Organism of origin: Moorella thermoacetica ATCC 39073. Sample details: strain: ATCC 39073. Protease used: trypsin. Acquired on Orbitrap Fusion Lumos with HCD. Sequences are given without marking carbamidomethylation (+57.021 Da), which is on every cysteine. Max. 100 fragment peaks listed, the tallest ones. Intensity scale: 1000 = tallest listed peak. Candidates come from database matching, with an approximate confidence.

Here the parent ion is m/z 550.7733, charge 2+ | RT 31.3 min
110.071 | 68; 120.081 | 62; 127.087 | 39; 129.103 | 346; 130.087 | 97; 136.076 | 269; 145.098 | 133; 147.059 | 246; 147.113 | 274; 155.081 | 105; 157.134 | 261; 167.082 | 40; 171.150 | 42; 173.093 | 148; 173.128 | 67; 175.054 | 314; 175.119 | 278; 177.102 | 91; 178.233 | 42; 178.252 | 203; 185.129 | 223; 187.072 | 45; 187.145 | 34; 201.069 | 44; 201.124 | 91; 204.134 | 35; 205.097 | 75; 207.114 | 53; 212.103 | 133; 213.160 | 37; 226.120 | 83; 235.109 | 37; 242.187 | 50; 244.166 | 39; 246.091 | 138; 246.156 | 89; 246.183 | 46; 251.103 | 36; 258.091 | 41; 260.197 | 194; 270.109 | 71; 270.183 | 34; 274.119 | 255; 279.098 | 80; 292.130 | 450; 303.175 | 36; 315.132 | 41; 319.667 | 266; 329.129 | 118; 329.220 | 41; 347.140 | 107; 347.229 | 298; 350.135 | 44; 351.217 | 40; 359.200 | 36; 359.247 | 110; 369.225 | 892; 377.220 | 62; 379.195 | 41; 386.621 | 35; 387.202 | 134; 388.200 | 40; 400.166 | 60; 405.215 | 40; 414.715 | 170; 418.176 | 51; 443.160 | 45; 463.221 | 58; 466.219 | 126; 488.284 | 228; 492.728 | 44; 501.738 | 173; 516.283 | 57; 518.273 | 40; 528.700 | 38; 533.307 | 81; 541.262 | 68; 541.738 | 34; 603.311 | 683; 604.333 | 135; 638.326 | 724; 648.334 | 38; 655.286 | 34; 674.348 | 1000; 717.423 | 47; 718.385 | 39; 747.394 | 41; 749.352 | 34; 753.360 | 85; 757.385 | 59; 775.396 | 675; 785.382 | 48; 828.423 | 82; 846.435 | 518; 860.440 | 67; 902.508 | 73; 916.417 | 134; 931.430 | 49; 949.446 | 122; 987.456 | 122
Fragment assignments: 175.119 y1 +R, 369.225 y3 +PP, 638.326 y6 +PGD, 319.667 y6²⁺, 753.360 y7 +D, 916.417 y8 +Y, 987.456 y9 +A, 185.129 b2 +IA, 463.221 b4 +YD, 351.217 y3-H2O, 157.134 a2, 270.109 internal DPG, 350.135 internal AYD, 136.076 Y immonium
Peptide candidates:
  IAYDPGDPPR	99%
Formula: C49H73N13O16; Theoretical neutral mass: 1099.5298 Da; Precursor mass error: +2.0 ppm; Explained intensity: 25%; Bond coverage: 6 of 9; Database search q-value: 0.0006; Residues whose order the peaks leave open: P5-D7